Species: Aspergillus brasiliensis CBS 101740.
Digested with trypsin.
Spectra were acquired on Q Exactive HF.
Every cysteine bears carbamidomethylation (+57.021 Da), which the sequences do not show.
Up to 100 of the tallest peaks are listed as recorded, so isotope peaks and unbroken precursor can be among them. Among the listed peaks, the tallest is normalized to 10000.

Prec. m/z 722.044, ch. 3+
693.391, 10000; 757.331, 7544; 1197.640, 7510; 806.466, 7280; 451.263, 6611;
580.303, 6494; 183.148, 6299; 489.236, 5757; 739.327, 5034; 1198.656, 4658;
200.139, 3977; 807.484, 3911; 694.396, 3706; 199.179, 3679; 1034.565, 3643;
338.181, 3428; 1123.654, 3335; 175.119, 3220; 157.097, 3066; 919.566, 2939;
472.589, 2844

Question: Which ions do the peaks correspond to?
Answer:
ion	m/z
y1+	175.12
a2+	200.14
y2+	338.18
y3+	451.26
y4+	580.30
y5+	693.39
y5+ isotope	694.40
b7-H2O+	739.33
b7+	757.33
y6+	806.47
y7+	919.57
y8+	1034.57
y9+	1197.64

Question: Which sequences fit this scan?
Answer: QVSPESEPIYDLILELYR - confident, 99%

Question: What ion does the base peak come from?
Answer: That's y5+ at m/z 693.391, in other words the last 5 residues (LELYR), charge 1+.